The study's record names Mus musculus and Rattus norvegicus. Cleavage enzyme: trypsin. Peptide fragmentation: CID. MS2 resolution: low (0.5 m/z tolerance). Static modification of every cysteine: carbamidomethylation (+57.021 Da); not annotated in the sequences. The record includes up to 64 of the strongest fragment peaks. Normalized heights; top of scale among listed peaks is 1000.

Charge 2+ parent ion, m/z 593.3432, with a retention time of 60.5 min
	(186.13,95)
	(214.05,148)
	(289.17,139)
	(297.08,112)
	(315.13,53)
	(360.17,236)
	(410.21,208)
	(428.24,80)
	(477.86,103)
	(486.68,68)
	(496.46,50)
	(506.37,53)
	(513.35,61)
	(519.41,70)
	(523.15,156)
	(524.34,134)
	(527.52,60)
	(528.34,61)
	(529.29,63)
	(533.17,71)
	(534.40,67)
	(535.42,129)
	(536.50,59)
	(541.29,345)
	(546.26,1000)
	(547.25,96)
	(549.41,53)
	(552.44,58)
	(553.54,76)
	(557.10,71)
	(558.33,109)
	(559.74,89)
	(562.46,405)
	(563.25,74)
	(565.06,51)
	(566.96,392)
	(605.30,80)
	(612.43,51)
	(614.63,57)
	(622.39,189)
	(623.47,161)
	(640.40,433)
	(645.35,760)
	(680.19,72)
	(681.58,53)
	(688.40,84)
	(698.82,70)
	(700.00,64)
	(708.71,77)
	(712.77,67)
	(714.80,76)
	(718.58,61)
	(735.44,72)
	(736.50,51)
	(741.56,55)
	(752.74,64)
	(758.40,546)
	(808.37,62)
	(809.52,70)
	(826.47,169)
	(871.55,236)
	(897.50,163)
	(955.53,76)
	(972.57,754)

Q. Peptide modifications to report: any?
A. The answer is no.

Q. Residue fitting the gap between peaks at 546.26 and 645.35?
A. A difference of 99.09 is observed; it matches valine (V), residue mass 99.07.

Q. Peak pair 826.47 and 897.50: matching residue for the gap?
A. That is a gap of 71.03, so it matches alanine (A) (residue mass 71.04).

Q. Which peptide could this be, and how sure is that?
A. NVTLLVWANR (confident, 99%)

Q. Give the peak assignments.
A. 289.17 [y2], 360.17 [y3], 546.26 [y4], 645.35 [y5], 758.40 [y6], 871.55 [y7], 972.57 [y8], 214.05 [b2], 315.13 [b3], 428.24 [b4], 541.29 [b5], 640.40 [b6], 826.47 [b7], 897.50 [b8], 528.34 [y4-H2O], 529.29 [y4-NH3], 955.53 [y8-NH3], 477.86 [y8-H2O 2+], 297.08 [b3-H2O], 410.21 [b4-H2O], 622.39 [b6-H2O], 808.37 [b7-H2O], 809.52 [b7-NH3], 186.13 [a2], 513.35 [a5], 612.43 [a6], 547.25 [y4 isotope]

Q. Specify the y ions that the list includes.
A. y2, y3, y4, y5, y6, y7 and y8.